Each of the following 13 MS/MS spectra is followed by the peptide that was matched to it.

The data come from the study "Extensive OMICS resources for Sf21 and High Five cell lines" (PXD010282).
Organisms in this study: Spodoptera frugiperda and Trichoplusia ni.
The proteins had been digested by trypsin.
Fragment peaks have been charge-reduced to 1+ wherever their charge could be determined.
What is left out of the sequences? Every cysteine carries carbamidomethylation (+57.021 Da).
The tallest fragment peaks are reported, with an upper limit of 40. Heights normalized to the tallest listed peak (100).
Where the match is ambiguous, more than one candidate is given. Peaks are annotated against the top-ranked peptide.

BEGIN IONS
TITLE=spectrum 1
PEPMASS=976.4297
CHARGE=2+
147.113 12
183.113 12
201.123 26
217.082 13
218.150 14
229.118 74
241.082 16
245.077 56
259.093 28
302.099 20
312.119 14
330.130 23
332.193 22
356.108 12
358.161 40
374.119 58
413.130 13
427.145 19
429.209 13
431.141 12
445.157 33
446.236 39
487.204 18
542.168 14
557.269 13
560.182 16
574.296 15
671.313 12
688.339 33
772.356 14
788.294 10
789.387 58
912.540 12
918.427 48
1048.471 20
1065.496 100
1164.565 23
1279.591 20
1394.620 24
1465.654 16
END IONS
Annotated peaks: {"y1 +K": 147.113, "y2 +A": 218.150, "y3 +N": 332.193, "y4 +N": 446.236, "y5 +Q": 574.296, "y6 +N": 688.339, "y7 +T": 789.387, "y8 +E": 918.427, "y9 +F": 1065.496, "y10 +V": 1164.565, "y11 +D": 1279.591, "y12 +D": 1394.620, "y13 +A": 1465.654, "b2 +ID": 229.118, "b3 +E": 358.161, "b4 +E": 487.204, "b7 +ADD": 788.294, "y4-17": 429.209, "y5-17": 557.269, "y6-17": 671.313, "y7-17": 772.356, "y9-17": 1048.471, "a2": 201.123, "int. DE-28": 217.082, "int. EE-18": 241.082, "int. DE": 245.077, "int. EE": 259.093, "int. ADD": 302.099, "int. EEA-18": 312.119, "int. EEA": 330.130, "int. DEE-18": 356.108, "int. DEE": 374.119, "int. EADD": 431.141, "int. DEEA": 445.157}
ID: IDEEADDVFETNQNNAK 0.99
PTMs: none; Matched intensity: 92%; Bond coverage: 15 of 16; Observed mass: 1950.845 Da

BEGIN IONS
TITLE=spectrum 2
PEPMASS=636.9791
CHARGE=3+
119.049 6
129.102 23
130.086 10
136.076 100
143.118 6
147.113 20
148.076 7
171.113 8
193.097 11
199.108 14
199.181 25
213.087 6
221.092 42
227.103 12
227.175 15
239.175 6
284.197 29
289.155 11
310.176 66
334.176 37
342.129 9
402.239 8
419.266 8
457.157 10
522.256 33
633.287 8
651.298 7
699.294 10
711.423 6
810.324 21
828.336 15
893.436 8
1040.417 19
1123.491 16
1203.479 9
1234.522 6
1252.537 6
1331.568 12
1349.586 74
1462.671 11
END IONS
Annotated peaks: {"y1 +K": 147.113, "y2 +Y": 310.176, "y4 +PD": 522.256, "y5 +E": 651.298, "y7 +NK": 893.436, "y9 +DD": 1123.491, "y10 +E": 1252.537, "y11 +P": 1349.586, "y12 +L": 1462.671, "b2 +YG": 221.092, "b3 +L": 334.176, "y1-18": 129.102, "y1-17": 130.086, "y5-18": 633.287, "y10-18": 1234.522, "y11-18": 1331.568, "a2": 193.097, "int. GL-28": 143.118, "int. GL": 171.113, "int. PE-28": 199.108, "int. LL-28": 199.181, "int. PD": 213.087, "int. PE": 227.103, "int. LL": 227.175, "int. GLL": 284.197, "int. PED": 342.129, "int. PEDD": 457.157, "int. PEDDNK": 699.294, "Imm-Y": 136.076}
ID: YGLLLPEDDNKEPDYK 0.99
PTMs: none; Matched intensity: 84%; Bond coverage: 11 of 15; Observed mass: 1907.915 Da

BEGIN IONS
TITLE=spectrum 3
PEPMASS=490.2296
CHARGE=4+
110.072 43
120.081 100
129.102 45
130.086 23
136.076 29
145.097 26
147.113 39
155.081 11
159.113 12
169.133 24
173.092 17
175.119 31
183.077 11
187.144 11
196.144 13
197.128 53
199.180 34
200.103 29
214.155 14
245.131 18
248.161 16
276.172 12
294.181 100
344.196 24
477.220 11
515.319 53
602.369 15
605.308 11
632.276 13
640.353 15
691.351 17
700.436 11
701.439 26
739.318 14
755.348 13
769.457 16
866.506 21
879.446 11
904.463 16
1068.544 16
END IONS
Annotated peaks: {"y1 +K": 147.113, "y2 +T": 248.161, "y5 +PGL": 515.319, "y8 +HHD": 904.463, "y1-18": 129.102, "y1-17": 130.086, "Imm-H": 110.072, "Imm-F": 120.081}
ID: FSM[+15.9949]DESVIEHHDPGLTK 0.90
PTMs: oxidation on M3; Matched intensity: 33%; Bond coverage: 4 of 16; Observed mass: 1956.889 Da

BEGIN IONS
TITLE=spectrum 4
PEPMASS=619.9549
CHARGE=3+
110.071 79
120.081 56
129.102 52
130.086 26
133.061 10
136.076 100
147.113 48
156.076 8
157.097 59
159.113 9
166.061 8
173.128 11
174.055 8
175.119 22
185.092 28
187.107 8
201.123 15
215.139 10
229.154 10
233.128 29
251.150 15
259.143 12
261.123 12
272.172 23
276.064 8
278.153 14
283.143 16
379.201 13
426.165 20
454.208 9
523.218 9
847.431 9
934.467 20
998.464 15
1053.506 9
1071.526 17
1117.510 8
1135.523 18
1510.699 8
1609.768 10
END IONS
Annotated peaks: {"y1 +K": 147.113, "y2 +M": 278.153, "y3 +T": 379.201, "y9": 998.464, "y10 +H": 1135.523, "y13 +FDI": 1510.699, "b2 +SP": 185.092, "y1-18": 129.102, "y1-17": 130.086, "y2-17": 261.123, "y8-64": 847.431, "y9-64": 934.467, "y10-64": 1071.526, "y10-18": 1117.510, "y14-64": 1609.768, "a2": 157.097, "int. IT": 215.139, "int. IH": 251.150, "int. YFD": 426.165, "int. PYFD": 523.218, "Imm-H": 110.071, "Imm-F": 120.081, "Imm-Y": 136.076}
ID: SPYFDIHSNTGM[+15.9949]ITMK 0.90
PTMs: oxidation on M12; Matched intensity: 75%; Bond coverage: 7 of 15; Observed mass: 1856.843 Da

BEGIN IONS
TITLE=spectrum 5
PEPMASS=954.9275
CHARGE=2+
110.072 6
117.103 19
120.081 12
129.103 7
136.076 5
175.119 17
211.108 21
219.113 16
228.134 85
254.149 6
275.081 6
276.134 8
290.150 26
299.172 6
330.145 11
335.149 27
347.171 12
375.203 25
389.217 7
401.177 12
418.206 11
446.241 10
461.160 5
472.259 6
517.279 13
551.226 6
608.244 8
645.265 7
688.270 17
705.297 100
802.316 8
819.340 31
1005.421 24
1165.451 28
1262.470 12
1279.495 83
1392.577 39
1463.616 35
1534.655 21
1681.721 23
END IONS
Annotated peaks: {"y1 +R": 175.119, "y2 +C": 335.149, "y4 +SE": 551.226, "y5 +G": 608.244, "y6 +P": 705.297, "y7 +N": 819.340, "y8 +W": 1005.421, "y9 +C": 1165.451, "y10 +N": 1279.495, "y11 +I": 1392.577, "y12 +A": 1463.616, "y13 +A": 1534.655, "y14 +F": 1681.721, "b2 +VQ": 228.134, "b3 +F": 375.203, "b4 +A": 446.241, "b5 +A": 517.279, "y6-17": 688.270, "y7-17": 802.316, "y10-17": 1262.470, "b2-17": 211.108, "int. FA": 219.113, "int. NC": 275.081, "int. QF": 276.134, "int. FAA": 290.150, "int. AIN": 299.172, "int. QFA": 347.171, "int. QFAA": 418.206, "int. NCW": 461.160, "Imm-F": 120.081}
ID: VQFAAINCWNPGSECR 0.99
PTMs: only the fixed ones; Matched intensity: 90%; Bond coverage: 13 of 15; Observed mass: 1907.840 Da

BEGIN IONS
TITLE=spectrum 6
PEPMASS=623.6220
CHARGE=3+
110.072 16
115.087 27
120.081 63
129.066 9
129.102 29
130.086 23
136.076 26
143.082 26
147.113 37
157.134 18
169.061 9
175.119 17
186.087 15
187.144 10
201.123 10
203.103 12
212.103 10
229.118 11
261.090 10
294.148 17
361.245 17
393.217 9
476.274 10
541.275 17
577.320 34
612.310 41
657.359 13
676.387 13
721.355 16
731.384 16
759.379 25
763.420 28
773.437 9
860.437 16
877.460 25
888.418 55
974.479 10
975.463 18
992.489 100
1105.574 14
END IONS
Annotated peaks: {"y1 +K": 147.113, "y2 +M[+15.9949]": 294.148, "y3 +V": 393.217, "y6 +AEQ": 721.355, "b5": 541.275, "b6 +A": 612.310, "b7 +F": 759.379, "b8 +E": 888.418, "y1-18": 129.102, "y1-17": 130.086, "y6-64": 657.359, "a7": 731.384, "Imm-F": 120.081}
ID: RPASEAFEMEAEQVM[+15.9949]K 0.99
PTMs: oxidation on M15; Matched intensity: 41%; Bond coverage: 8 of 15; Observed mass: 1867.844 Da

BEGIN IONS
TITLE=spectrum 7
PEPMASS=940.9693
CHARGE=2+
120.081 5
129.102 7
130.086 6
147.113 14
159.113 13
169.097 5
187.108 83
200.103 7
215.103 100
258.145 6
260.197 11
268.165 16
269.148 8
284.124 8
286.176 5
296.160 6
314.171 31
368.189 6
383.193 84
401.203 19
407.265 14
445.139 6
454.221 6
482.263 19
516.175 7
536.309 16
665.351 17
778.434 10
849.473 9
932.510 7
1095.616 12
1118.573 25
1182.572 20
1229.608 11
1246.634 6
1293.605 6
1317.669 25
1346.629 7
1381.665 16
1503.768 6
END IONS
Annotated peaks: {"y1 +K": 147.113, "y2 +L": 260.197, "y3 +F": 407.265, "y4 +E": 536.309, "y5 +E": 665.351, "y6 +L": 778.434, "y7 +A": 849.473, "y10 +GEM[+15.9949]": 1182.572, "y12 +AQ": 1381.665, "b2 +DV": 215.103, "b3 +V": 314.171, "b4 +S": 401.203, "y1-18": 129.102, "y1-17": 130.086, "y8-64": 932.510, "y10-64": 1118.573, "y11-64": 1246.634, "y11-17": 1293.605, "y12-64": 1317.669, "y14-64": 1503.768, "b3-18": 296.160, "b4-18": 383.193, "b5-18": 482.263, "a2": 187.108, "a3": 286.176, "int. AQ": 200.103, "int. SVA": 258.145, "Imm-F": 120.081}
ID: DVVSVAQGEM[+15.9949]ALEEFLK 0.99
PTMs: oxidation on M10; Matched intensity: 85%; Bond coverage: 12 of 16; Observed mass: 1879.924 Da

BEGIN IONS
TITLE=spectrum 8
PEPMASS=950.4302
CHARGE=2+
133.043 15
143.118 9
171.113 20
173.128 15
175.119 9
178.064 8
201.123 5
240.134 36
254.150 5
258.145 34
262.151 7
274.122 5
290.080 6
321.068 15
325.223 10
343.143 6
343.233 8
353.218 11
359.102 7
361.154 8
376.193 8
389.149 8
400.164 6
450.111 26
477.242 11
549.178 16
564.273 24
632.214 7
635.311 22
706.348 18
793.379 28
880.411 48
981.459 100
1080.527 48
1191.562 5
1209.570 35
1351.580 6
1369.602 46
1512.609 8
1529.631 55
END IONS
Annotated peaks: {"y1 +R": 175.119, "y2 +S": 262.151, "y3 +N": 376.193, "y4 +T": 477.242, "y5 +S": 564.273, "y6 +A": 635.311, "y7 +A": 706.348, "y8 +S": 793.379, "y9 +S": 880.411, "y10 +T": 981.459, "y11 +V": 1080.527, "y12 +E": 1209.570, "y13 +C": 1369.602, "y14 +C": 1529.631, "b2 +VA": 171.113, "b3 +S": 258.145, "y12-18": 1191.562, "y13-18": 1351.580, "y14-17": 1512.609, "b3-18": 240.134, "b4-18": 353.218, "a2": 143.118, "int. SI-28": 173.128, "int. SI": 201.123, "int. IC": 274.122, "int. CE": 290.080, "int. CC": 321.068, "int. SIC-18": 343.143, "int. SIC": 361.154, "int. CEV": 389.149, "int. CCE": 450.111, "int. CCEV": 549.178, "Imm-C(cam)": 133.043}
ID: VASICCEVTSSAASTNSR 0.99
PTMs: only the fixed ones; Matched intensity: 93%; Bond coverage: 16 of 17; Observed mass: 1898.846 Da

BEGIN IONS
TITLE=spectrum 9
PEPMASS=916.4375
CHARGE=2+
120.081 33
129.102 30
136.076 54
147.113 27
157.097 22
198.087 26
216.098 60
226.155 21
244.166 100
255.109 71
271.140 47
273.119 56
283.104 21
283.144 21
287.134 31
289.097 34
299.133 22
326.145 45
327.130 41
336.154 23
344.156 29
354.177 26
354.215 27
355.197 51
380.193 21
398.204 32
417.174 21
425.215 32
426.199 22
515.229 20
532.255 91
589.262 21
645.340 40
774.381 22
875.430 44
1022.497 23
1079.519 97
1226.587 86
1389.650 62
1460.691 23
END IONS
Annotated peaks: {"y1 +K": 147.113, "y2 +P": 244.166, "y4 +CQ": 532.255, "y5 +I": 645.340, "y6 +E": 774.381, "y7 +T": 875.430, "y8 +F": 1022.497, "y9 +G": 1079.519, "y10 +F": 1226.587, "y11 +Y": 1389.650, "y12 +A": 1460.691, "b2 +VG": 157.097, "b3 +N": 271.140, "y2-18": 226.155, "y3-18": 354.215, "y3-17": 355.197, "y4-17": 515.229, "b4-18": 354.177, "b5-18": 425.215, "b5-17": 426.199, "b6-17": 589.262, "a2": 129.102, "int. NT-18": 198.087, "int. NT": 216.098, "int. GNT-18": 255.109, "int. GNT": 273.119, "int. NTA": 287.134, "int. CQ": 289.097, "int. TAY": 336.154, "int. GNTA": 344.156, "Imm-F": 120.081, "Imm-Y": 136.076}
ID: VGNTAYFGFTEICQPK 0.99
PTMs: only the fixed ones; Matched intensity: 86%; Bond coverage: 13 of 15; Observed mass: 1830.860 Da

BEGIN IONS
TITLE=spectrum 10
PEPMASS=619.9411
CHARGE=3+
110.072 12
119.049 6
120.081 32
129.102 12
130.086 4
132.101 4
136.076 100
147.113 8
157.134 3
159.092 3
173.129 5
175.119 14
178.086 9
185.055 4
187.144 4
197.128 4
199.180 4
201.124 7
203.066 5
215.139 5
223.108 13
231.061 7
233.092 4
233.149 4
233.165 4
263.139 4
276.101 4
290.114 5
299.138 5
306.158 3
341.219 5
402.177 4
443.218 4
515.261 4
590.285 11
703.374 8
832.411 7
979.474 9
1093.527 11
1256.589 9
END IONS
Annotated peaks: {"y1 +R": 175.119, "y2 +M": 306.158, "y3 +H": 443.218, "y4 +F": 590.285, "y5 +I": 703.374, "y6 +E": 832.411, "y7 +F": 979.474, "y8 +N": 1093.527, "y9 +Y": 1256.589, "b2-18": 233.092, "b3-18": 290.114, "a2": 223.108, "int. SGM": 276.101, "Imm-H": 110.072, "Imm-F": 120.081, "Imm-Y": 136.076}
ID: YSGMYYNFEIFHMR 0.99
PTMs: none; Matched intensity: 66%; Bond coverage: 9 of 13; Observed mass: 1856.801 Da

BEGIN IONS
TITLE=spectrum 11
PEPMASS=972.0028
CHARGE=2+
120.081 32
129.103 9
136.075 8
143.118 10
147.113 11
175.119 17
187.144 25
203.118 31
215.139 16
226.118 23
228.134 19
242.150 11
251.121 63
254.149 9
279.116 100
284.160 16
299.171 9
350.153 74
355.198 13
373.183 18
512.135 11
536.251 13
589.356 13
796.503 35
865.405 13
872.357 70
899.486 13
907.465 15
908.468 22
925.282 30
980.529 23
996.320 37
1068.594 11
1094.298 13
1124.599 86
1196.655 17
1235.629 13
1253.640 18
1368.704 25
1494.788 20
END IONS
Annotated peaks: {"y1 +K": 147.113, "y5": 589.356, "y7 +FY": 899.486, "y9 +PQ": 1124.599, "y10 +E": 1253.640, "y13 +GAL": 1494.788, "b2 +FM": 279.116, "b3 +A": 350.153, "y1-18": 129.103, "y10-18": 1235.629, "a2": 251.121, "int. PQ": 226.118, "int. AVG": 228.134, "int. GAL": 242.150, "int. AVGA": 299.171, "int. PQFY": 536.251, "Imm-F": 120.081, "Imm-Y": 136.075}
ID: FMAVGALEPQFYSELLK 0.99
PTMs: none; Matched intensity: 53%; Bond coverage: 8 of 16; Observed mass: 1941.991 Da

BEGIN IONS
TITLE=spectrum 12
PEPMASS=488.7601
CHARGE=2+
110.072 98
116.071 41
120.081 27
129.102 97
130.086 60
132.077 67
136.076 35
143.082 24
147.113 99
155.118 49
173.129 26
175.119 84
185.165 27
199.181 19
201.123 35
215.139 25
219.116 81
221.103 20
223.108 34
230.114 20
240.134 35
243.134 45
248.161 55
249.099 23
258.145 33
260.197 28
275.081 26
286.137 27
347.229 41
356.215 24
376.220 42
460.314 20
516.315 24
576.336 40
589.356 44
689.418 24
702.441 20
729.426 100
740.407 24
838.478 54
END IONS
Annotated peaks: {"y1 +K": 147.113, "y2 +T": 248.161, "y3 +V": 347.229, "y4 +I": 460.314, "y5 +E": 589.356, "y6 +I": 702.441, "b2 +NC": 275.081, "y1-18": 129.102, "y1-17": 130.086, "int. IEI": 356.215}
ID: NCIEIVTK 0.99
PTMs: only the fixed ones; Matched intensity: 29%; Bond coverage: 6 of 7; Observed mass: 975.506 Da

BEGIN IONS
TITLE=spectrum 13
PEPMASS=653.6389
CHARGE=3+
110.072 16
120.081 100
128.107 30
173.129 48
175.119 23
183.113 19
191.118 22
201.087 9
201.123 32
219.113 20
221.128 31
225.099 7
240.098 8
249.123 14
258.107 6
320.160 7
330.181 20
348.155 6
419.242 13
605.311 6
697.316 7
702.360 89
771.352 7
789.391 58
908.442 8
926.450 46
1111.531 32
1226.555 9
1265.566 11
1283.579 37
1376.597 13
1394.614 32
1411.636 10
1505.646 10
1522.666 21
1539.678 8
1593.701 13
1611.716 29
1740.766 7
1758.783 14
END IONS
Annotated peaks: {"y1 +R": 175.119, "y3 +ML": 419.242, "y5 +GE": 605.311, "y6 +P": 702.360, "y7 +S": 789.391, "y8 +H": 926.450, "y10 +GQ": 1111.531, "y11 +D": 1226.555, "y12 +G": 1283.579, "y15 +AEQ": 1611.716, "y16 +F": 1758.783, "b2 +VT": 201.123, "y8-18": 908.442, "y12-18": 1265.566, "y15-18": 1593.701, "y16-18": 1740.766, "b2-18": 183.113, "b3-18": 330.181, "b14-18^2": 697.316, "b15-18": 1522.666, "a2": 173.129, "int. FA-28": 191.118, "int. AE": 201.087, "int. FA": 219.113, "int. TF-28": 221.128, "int. HS": 225.099, "int. EQ-18": 240.098, "int. TF": 249.123, "int. EQ": 258.107, "int. TFA": 320.160, "int. FAE": 348.155, "Imm-H": 110.072, "Imm-F": 120.081}
ID: VTFAEQGDGQHSPGEMLR 0.99
PTMs: none; Matched intensity: 88%; Bond coverage: 11 of 17; Observed mass: 1957.895 Da